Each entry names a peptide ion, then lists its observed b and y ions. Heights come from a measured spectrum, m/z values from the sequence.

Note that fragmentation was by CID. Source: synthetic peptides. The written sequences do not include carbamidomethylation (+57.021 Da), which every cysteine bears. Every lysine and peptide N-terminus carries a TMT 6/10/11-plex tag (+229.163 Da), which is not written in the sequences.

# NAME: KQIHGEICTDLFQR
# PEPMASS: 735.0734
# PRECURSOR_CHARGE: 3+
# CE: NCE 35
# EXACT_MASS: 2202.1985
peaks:
294.218: 2 (b1++)
358.247: 11 (b2++)
414.789: 11 (b3++)
450.246: 2 (y3)
470.221: 2 (y7++)
483.318: 27 (b4++)
511.829: 13 (b5++)
563.330: 53 (y4)
576.351: 47 (b6++)
587.428: 4 (b1)
632.893: 22 (b7++)
678.357: 4 (y5)
688.325: 11 (y11++)
712.908: 29 (b8++)
715.487: 18 (b2)
779.405: 4 (y6)
820.945: 100 (b10++)
828.571: 11 (b3)
877.487: 13 (b11++)
939.435: 13 (y7)
951.021: 9 (b12++)
965.630: 4 (b4)
1015.051: 9 (b13++)
1022.651: 7 (b5)
1052.519: 11 (y8)
1181.562: 2 (y9)
1238.583: 18 (y10)
1375.642: 4 (y11)

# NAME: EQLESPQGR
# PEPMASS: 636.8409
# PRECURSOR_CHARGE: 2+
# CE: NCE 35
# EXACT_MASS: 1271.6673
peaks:
359.213: 19 (b1)
360.199: 5 (y3)
393.709: 2 (y7++)
457.252: 16 (y4)
457.738: 4 (y8++)
487.271: 21 (b2)
544.284: 100 (y5)
600.355: 26 (b3)
673.326: 11 (y6)
729.398: 86 (b4)
786.410: 14 (y7)
816.430: 49 (b5)
914.469: 23 (y8)
1041.541: 9 (b7)
1098.563: 12 (b8)

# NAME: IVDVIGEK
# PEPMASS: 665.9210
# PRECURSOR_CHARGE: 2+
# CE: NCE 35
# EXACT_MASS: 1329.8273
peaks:
343.254: 29 (b1)
376.276: 32 (y1)
442.323: 16 (b2)
505.318: 9 (y2)
557.350: 100 (b3)
562.340: 41 (y3)
656.418: 52 (b4)
675.424: 26 (y4)
769.502: 26 (b5)
774.492: 79 (y5)
826.524: 9 (b6)
889.519: 33 (y6)
955.566: 22 (b7)
988.588: 50 (y7)

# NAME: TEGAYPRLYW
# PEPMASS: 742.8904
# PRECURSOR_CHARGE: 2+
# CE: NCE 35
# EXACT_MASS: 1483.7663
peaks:
331.218: 17 (b1)
368.160: 12 (y2)
460.260: 44 (b2)
481.245: 5 (y3)
502.772: 83 (b7++)
513.264: 5 (y8++)
517.282: 17 (b3)
559.314: 27 (b8++)
588.319: 54 (b4)
637.346: 7 (y4)
640.845: 100 (b9++)
751.382: 78 (b5)
848.435: 2 (b6)
897.462: 20 (y6)
968.499: 10 (y7)
1025.520: 83 (y8)
1117.620: 5 (b8)
1154.563: 32 (y9)
1280.684: 5 (b9)

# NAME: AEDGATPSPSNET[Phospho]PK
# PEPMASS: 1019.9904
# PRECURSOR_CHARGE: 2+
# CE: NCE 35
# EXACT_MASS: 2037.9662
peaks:
376.276: 6 (y1)
430.250: 4 (b2)
473.328: 100 (y2)
545.277: 49 (b3)
602.298: 5 (b4)
654.343: 2 (y3)
673.335: 14 (b5)
747.856: 1 (y12++)
774.383: 37 (b6)
871.436: 1 (b7)
897.428: 2 (y5)
958.468: 15 (b8)
984.460: 6 (y6)
1055.521: 1 (b9)
1081.513: 8 (y7)
1142.553: 2 (b10)
1168.545: 9 (y8)
1256.596: 5 (b11)
1265.598: 18 (y9)
1366.645: 4 (y10)
1385.638: 10 (b12)
1494.704: 18 (y12)
1566.652: 3 (b13)
1609.731: 1 (y13)

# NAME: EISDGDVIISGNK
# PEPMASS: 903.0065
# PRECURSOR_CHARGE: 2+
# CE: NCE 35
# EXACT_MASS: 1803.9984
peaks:
359.213: 15 (b1)
376.276: 8 (y1)
430.774: 4 (y6++)
472.297: 14 (b2)
490.319: 3 (y2)
547.340: 8 (y3)
559.329: 9 (b3)
634.372: 22 (y4)
674.356: 100 (b4)
731.377: 4 (b5)
747.456: 15 (y5)
846.404: 30 (b6)
860.540: 17 (y6)
945.473: 8 (b7)
959.609: 25 (y7)
1058.557: 13 (b8)
1074.636: 4 (y8)
1131.657: 95 (y9)
1171.641: 12 (b9)
1246.684: 9 (y10)
1258.673: 2 (b10)
1315.694: 3 (b11)
1333.716: 11 (y11)
1429.737: 5 (b12)
1446.800: 6 (y12)